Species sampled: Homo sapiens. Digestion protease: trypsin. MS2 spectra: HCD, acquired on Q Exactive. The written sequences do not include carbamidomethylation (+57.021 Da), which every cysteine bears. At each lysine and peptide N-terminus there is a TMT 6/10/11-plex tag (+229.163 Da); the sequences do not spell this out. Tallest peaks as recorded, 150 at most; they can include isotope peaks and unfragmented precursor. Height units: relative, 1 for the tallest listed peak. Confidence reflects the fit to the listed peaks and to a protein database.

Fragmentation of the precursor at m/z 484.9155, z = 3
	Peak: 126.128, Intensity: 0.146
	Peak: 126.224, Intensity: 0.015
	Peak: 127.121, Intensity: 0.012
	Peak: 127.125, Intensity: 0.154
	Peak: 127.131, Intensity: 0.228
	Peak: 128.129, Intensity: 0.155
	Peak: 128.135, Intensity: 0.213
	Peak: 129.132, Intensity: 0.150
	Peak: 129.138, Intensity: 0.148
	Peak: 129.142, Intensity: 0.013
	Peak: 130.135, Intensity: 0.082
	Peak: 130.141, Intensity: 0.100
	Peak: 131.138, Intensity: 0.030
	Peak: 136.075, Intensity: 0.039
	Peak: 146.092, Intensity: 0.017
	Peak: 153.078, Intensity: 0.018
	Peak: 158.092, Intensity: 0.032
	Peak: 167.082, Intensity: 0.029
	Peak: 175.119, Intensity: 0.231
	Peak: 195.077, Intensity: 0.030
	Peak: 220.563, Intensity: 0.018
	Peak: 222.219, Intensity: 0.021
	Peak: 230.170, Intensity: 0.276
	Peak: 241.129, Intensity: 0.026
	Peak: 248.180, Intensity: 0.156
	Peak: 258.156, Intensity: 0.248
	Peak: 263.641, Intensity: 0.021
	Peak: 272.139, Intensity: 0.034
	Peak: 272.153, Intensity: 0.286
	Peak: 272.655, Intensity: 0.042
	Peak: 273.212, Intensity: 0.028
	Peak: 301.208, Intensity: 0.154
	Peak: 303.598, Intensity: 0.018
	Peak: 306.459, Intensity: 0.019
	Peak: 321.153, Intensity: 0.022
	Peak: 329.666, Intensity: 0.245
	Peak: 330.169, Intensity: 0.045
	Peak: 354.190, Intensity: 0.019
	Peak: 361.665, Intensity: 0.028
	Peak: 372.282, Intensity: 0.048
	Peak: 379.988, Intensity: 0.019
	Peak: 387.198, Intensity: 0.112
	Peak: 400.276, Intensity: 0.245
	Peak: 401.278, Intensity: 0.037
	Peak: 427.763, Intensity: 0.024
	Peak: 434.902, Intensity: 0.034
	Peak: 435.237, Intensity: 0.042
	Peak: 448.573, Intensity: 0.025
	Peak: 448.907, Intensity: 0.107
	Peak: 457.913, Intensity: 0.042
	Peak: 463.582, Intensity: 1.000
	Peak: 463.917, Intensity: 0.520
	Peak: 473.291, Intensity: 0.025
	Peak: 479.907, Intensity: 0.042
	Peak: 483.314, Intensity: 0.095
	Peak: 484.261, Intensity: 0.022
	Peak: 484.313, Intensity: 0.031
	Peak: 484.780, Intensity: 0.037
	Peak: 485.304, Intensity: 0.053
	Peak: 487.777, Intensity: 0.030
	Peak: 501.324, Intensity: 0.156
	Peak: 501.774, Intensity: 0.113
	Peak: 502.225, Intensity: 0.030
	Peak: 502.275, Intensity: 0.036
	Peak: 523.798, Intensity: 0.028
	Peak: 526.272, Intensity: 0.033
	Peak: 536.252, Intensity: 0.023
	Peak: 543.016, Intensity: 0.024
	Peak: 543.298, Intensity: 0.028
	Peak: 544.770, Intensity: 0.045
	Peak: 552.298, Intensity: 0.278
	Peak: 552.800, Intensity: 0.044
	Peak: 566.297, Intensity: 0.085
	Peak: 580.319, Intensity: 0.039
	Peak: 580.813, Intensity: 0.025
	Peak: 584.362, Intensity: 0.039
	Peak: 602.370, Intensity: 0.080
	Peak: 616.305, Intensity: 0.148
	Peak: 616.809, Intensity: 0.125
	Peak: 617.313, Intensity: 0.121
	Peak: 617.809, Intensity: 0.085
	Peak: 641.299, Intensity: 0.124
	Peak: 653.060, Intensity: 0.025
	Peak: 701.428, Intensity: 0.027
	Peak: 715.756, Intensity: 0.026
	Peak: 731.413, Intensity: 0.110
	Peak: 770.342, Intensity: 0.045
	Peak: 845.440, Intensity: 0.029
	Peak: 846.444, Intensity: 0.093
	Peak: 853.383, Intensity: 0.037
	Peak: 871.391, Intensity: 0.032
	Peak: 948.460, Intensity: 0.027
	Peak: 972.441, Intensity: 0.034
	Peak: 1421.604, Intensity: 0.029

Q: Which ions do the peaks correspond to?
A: 126.128 = reporter ion; 127.121 = reporter ion; 127.125 = reporter ion; 127.131 = reporter ion; 128.129 = reporter ion; 128.135 = reporter ion; 129.132 = reporter ion; 129.138 = reporter ion; 129.142 = reporter ion; 130.135 = reporter ion; 130.141 = reporter ion; 131.138 = reporter ion; 158.092 = y1-NH3; 175.119 = y1; 230.170 = whole tag; 258.156 = y2-CH4SO; 273.212 = a1; 301.208 = b1; 329.666 = y5-CH4SO++; 330.169 = y5-CH4SO++ M+1; 361.665 = y5++; 372.282 = a2; 387.198 = y3-CH4SO; 400.276 = b2; 401.278 = b2 M+1; 463.582 = prec-CH4SO+++; 463.917 = prec-CH4SO+++ M+1; 483.314 = b3-H2O; 484.313 = b3-H2O M+1; 501.324 = b3; 501.774 = b7++; 502.225 = int. TEDR; 502.275 = b7++ M+1; 543.298 = y4-CH4SO; 566.297 = b8++; 584.362 = b4-H2O; 602.370 = b4; 731.413 = b5; 846.444 = b6

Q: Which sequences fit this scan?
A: AVTTEDREM(ox)R
Assignment confidence: 0.99